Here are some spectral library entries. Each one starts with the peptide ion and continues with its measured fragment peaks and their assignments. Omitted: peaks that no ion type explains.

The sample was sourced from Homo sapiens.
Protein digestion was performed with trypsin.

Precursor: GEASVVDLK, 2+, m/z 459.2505
m/z 72.081 intensiteit 46 imm. V
m/z 84.081 intensiteit 25 imm. K-NH3
m/z 86.097 intensiteit 36 imm. L/I
m/z 88.040 intensiteit 7 imm. D
m/z 102.055 intensiteit 3 imm. E
m/z 129.102 intensiteit 48 y1-H2O
m/z 159.076 intensiteit 94 a2
m/z 159.112 intensiteit 4 SV-CO internal
m/z 187.071 intensiteit 100 b2
m/z 187.108 intensiteit 4 SV internal
m/z 258.108 intensiteit 19 b3
m/z 327.128 intensiteit 10 b4-H2O
m/z 345.141 intensiteit 5 b4
m/z 357.212 intensiteit 3 y3-H2O
m/z 426.197 intensiteit 6 b5-H2O
m/z 474.294 intensiteit 9 y4
m/z 573.360 intensiteit 7 y5
m/z 660.393 intensiteit 11 y6
m/z 731.431 intensiteit 5 y7
Confidence: 98%